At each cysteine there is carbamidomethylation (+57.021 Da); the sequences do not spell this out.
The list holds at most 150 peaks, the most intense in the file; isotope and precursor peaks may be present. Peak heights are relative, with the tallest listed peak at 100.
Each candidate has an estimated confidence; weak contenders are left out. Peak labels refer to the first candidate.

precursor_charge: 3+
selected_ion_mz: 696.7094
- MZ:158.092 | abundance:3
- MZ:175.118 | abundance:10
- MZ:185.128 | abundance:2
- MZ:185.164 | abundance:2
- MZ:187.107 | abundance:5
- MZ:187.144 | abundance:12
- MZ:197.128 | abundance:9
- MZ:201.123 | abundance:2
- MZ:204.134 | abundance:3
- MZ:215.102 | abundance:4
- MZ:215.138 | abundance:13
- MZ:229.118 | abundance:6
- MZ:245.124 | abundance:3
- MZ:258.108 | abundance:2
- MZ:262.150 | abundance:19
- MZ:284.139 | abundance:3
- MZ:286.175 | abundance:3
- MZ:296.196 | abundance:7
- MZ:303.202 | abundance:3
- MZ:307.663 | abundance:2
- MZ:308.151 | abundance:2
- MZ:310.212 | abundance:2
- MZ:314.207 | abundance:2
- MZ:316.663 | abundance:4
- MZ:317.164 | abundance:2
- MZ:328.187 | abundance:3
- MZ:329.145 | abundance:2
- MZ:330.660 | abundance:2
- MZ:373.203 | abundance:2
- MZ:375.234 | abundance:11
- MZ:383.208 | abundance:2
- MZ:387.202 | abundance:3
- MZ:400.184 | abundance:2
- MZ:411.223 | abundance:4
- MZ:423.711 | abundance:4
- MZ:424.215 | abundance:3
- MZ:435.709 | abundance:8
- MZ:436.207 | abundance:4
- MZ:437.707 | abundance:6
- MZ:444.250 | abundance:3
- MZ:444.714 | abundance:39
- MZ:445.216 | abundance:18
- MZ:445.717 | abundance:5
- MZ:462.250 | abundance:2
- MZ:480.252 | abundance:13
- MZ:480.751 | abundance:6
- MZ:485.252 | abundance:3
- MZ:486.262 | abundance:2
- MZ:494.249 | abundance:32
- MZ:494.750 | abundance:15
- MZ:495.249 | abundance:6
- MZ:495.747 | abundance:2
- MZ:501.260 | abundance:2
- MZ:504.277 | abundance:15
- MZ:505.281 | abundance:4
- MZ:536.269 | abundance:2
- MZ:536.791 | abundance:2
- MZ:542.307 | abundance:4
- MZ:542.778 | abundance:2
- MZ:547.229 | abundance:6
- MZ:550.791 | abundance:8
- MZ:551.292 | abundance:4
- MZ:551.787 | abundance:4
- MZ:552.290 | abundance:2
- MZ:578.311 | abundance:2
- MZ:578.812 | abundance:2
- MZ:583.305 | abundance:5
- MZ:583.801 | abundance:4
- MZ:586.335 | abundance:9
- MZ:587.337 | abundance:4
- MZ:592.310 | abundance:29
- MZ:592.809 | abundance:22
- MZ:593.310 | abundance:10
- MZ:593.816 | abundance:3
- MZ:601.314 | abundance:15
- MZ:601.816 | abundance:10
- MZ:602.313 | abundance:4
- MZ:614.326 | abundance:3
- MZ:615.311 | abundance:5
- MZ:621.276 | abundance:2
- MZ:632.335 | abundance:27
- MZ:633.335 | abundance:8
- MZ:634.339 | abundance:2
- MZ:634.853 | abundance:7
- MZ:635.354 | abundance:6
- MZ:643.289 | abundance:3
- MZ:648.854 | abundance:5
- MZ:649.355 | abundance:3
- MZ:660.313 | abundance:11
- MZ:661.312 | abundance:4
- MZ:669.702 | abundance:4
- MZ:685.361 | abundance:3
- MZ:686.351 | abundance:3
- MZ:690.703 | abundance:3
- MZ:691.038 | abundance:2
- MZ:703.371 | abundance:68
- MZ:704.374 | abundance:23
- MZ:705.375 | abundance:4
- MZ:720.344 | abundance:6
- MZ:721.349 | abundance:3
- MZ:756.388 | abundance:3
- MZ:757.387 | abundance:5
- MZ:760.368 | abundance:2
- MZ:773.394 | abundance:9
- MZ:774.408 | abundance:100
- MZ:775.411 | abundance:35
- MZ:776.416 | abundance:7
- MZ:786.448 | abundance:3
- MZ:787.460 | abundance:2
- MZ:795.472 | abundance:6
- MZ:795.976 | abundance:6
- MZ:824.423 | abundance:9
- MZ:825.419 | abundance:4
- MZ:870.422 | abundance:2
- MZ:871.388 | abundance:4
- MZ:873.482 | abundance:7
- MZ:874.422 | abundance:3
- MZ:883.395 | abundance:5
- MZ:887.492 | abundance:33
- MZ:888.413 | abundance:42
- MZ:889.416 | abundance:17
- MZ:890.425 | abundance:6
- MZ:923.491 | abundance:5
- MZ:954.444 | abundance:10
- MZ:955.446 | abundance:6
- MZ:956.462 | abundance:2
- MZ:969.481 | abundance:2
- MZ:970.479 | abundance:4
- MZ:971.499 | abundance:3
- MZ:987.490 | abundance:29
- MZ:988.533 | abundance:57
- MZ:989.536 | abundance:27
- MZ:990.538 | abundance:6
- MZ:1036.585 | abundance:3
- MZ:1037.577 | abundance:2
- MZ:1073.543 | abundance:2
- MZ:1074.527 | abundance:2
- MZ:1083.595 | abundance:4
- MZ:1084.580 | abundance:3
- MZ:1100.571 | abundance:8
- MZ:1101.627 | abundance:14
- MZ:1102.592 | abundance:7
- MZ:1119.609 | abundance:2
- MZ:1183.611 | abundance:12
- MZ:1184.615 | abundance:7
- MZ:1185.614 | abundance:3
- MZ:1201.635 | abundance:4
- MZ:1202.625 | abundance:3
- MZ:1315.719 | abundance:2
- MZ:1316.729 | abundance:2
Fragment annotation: 175.118 y1+ +R; 262.150 y2+ +S; 375.234 y3+ +L; 504.277 y4+ +E; 632.335 y5+ +Q; 703.371 y6+ +A; 774.408 y7+ +A; 887.492 y8+ +L; 444.250 y8++; 988.533 y9+ +T; 1101.627 y10+ +L; 1315.719 y12+ +DV; 547.229 b4+; 660.313 b5+ +I; 330.660 b5++; 773.394 b6+ +L; 387.202 b6++; 444.714 b7++ +D; 987.490 b8+ +V; 494.249 b8++; 1100.571 b9+ +L; 550.791 b9++; 601.314 b10++ +T; 158.092 y1-NH3+; 245.124 y2-NH3+; 486.262 y4-H2O+; 614.326 y5-H2O+; 615.311 y5-NH3+; 307.663 y5-H2O++; 685.361 y6-H2O+; 686.351 y6-NH3+; 757.387 y7-NH3+; 542.307 y10-H2O++; 643.289 b5-NH3+; 824.423 b7-CH4SO+; 871.388 b7-NH3+; 435.709 b7-H2O++; 923.491 b8-CH4SO+; 969.481 b8-H2O+; 1036.585 b9-CH4SO+; 1183.611 b10-H2O+; 592.310 b10-H2O++; 648.854 b11-H2O++; 690.703 p-H2O+++; 185.128 internal LA; 187.107 internal DV-CO; 187.144 internal LT-CO; 197.128 internal LT-H2O; 201.123 internal LS; 215.102 internal DV; 215.138 internal LT; 229.118 internal DI; 258.108 internal QE; 286.175 internal TLA; 296.196 internal VLT-H2O; 314.207 internal VLT; 328.187 internal LDV; 329.145 internal AQE; 400.184 internal AAQE; 436.207 b7-H2O++ iso1; 445.216 b7++ iso1; 445.717 b7++ iso2; 494.750 b8++ iso1; 495.249 b8++ iso2; 495.747 b8++ iso3; 505.281 y4+ iso1; 551.292 b9++ iso1; 551.787 b9++ iso2; 552.290 b9++ iso3; 592.809 b10-H2O++ iso1; 593.310 b10-H2O++ iso2; 593.816 b10-H2O++ iso3; 601.816 b10++ iso1; 602.313 b10++ iso2; 633.335 y5+ iso1; 634.339 y5+ iso2; 649.355 b11-H2O++ iso1; 661.312 b5+ iso1; 691.038 p-H2O+++ iso1; 704.374 y6+ iso1; 705.375 y6+ iso2; 775.411 y7+ iso1; 776.416 y7+ iso2; 825.419 b7-CH4SO+ iso1; 989.536 y9+ iso1; 990.538 y9+ iso2; 1037.577 b9-CH4SO+ iso1; 1184.615 b10-H2O+ iso1; 1185.614 b10-H2O+ iso2; 1316.729 y12+ iso1
Sequence: QRM[Oxidation]DILDVLTLAAQELSR (prob. 99%)
Chemical formula: C88H154N26O30S | Mass error: +0.9 ppm | Cleavages seen: 14 of 17 | Source protein: Telomere length regulation protein TEL2 homolog (TELO2, Q9Y4R8) | Protein positions: 608-625 | Measured neutral mass: 2087.106 Da | Residues whose order the peaks leave open: Q1-D4

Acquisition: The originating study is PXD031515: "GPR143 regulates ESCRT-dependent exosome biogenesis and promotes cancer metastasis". Sample source (organism): Homo sapiens. The experiment used Q Exactive as its mass spectrometer.